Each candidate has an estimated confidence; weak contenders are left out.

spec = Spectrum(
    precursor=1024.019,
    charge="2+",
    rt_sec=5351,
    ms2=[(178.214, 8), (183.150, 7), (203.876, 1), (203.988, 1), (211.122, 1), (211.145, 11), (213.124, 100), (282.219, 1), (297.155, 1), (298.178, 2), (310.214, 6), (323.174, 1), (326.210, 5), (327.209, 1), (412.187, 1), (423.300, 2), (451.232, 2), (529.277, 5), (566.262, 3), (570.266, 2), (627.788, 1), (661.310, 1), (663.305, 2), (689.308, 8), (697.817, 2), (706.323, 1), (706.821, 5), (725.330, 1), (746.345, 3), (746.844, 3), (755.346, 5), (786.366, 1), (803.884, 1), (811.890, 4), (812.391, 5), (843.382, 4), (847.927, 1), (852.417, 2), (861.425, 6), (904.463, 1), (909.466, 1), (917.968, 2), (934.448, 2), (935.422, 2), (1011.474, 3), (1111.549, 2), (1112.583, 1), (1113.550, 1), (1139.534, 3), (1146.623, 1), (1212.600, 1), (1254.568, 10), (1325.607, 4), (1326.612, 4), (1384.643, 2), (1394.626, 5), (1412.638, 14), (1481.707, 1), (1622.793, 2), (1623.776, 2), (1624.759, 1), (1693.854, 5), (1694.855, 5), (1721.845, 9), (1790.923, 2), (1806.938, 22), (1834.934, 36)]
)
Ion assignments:
213.12,y2
326.21,y3
529.28,b5
689.31,b6
786.37,b7
843.38,b8
1011.47,b10
1139.53,b11
570.27,b11++
1254.57,b12
627.79,b12++
1325.61,b13
663.31,b13++
1412.64,b14
706.82,b14++
755.35,b15++
1622.79,b16
811.89,b16++
1721.85,b17
861.43,b17++
1834.93,b18
917.97,b18++
211.12,b2-NH3
1394.63,b14-H2O
697.82,b14-H2O++
746.35,b15-H2O++
746.84,b15-NH3++
852.42,b17-H2O++
909.47,b18-NH3++
661.31,a6
1111.55,a11
1384.64,a14
1693.85,a17
1806.94,a18
183.15,internal PL-CO
211.15,internal PL
298.18,internal SPL
310.21,internal PLV
323.17,internal PGPA
412.19,internal PAQD
423.30,internal PLVL
451.23,internal PGPAQ
566.26,internal PGPAQD
812.39,b16++ isotope
1326.61,b13 isotope
1694.86,a17 isotope
Call: ARTAEC(cam)PGPAQDASPLVLPP - 99%
Elemental formula: C88H143N25O29S
Matched intensity: 90%
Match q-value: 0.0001
Source protein: Cystatin fetuin-B-type domain-containing protein (EGK_11810, G7MJ29)

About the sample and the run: Sample: Macaca mulatta. The digestion used trypsin. Run on Orbitrap Fusion Lumos, fragmented with HCD.